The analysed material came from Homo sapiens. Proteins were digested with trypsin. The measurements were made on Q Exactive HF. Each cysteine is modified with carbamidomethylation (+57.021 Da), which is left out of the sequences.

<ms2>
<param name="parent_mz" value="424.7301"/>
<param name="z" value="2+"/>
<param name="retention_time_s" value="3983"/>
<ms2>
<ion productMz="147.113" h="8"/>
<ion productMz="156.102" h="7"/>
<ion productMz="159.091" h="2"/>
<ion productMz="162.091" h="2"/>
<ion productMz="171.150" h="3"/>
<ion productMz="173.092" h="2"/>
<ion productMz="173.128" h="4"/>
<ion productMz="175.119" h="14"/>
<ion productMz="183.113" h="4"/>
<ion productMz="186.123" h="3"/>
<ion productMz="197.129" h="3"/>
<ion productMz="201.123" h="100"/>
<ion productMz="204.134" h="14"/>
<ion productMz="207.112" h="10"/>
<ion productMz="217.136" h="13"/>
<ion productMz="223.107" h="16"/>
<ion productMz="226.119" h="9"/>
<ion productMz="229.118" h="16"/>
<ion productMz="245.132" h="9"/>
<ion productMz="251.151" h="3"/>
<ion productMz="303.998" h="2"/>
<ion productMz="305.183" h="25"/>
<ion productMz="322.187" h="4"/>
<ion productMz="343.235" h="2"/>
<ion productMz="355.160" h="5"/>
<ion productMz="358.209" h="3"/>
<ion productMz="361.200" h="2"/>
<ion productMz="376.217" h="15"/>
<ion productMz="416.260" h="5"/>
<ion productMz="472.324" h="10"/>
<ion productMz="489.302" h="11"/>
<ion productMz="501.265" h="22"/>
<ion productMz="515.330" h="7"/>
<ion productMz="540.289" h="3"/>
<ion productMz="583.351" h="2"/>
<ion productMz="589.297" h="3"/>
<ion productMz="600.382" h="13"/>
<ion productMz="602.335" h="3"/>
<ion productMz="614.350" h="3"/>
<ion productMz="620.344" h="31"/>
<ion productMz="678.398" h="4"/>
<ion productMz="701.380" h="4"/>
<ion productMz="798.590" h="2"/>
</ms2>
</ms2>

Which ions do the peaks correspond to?
147.113 = y1+; 173.092 = AT internal; 186.123 = y2-H2O+; 201.123 = a2+; 204.134 = y2+; 217.136 = IM-CO internal; 229.118 = b2+; 245.132 = IM internal; 305.183 = y3+; 358.209 = y4-H2O+; 376.217 = y4+; 489.302 = y5+; 602.335 = y6-H2O+; 620.344 = y6+

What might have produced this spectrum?
DIMLATGK
Match confidence: near certain

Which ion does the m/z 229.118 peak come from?
The ion observed at m/z 229.118 is b2+. It represents the first 2 residues (DI), charge 1+.

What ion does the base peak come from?
mz=201.123; ion=a2+; description=the first 2 residues (DI), charge 1+, minus CO

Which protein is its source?
Fatty acid synthase (FASN, P49327), residues 1575 to 1582.